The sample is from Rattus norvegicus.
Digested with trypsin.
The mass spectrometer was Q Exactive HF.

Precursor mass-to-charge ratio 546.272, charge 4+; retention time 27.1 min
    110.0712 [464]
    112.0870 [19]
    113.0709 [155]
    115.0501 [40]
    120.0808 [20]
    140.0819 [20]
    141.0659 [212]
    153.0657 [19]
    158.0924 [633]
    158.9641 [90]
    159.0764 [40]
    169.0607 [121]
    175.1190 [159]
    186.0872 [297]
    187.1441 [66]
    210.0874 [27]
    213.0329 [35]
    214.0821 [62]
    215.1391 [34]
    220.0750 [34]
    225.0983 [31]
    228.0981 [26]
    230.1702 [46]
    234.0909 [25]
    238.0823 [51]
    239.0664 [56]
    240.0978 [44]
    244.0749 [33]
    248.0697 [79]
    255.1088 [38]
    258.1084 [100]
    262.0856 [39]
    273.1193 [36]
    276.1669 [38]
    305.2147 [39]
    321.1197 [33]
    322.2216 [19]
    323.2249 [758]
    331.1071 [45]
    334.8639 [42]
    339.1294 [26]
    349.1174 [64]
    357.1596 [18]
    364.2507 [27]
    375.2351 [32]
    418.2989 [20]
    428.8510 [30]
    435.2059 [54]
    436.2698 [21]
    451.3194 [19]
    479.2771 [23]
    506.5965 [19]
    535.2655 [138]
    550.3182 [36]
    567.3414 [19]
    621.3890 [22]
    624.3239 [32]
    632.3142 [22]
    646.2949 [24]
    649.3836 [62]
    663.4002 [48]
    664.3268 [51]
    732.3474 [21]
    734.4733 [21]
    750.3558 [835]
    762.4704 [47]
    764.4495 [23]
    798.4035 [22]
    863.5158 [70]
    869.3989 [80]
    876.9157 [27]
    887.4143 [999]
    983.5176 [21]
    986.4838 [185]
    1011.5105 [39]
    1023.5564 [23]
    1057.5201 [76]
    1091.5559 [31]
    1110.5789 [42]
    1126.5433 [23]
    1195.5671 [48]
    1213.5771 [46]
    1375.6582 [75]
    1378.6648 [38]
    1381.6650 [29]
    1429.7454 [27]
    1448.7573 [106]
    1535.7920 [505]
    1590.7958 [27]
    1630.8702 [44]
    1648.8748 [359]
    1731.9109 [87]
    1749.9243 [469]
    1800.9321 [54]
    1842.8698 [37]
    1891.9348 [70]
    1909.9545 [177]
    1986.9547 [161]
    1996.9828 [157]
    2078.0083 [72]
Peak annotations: y7 = 887.41, y6 = 750.36, y1-NH3 = 158.09, immonium H = 110.07, y8 = 986.48, y1 = 175.12, y4 = 535.27, y7-H2O = 869.40, y9 = 1057.52, internal SC(cam)T = 349.12, y7-H2O^2 = 435.21, y12-NH3^2 = 664.33, y11-H2O = 1213.58, internal SC(cam)T-H2O = 331.11, whole tag = 305.21, y2 = 276.17, y3 = 375.24, y5-NH3 = 646.29, y10-H2O = 1126.54, y6-H2O = 732.35, immonium R-NH3 = 112.09
Sequences that fit:
1. (tmtpro)-NASC(cam)TLSSAVHSQC(cam)VTR: 99%
Mods: a TMTpro tag on the N-terminus, carbamidomethylation on C4 and carbamidomethylation on C14; Molecular formula: C81[13C]7H149N27[15N]2O31S2; Intensity explained: 40%; Bonds covered: 8 of 16; Residues whose order the peaks leave open: N1-S8, S12-Q13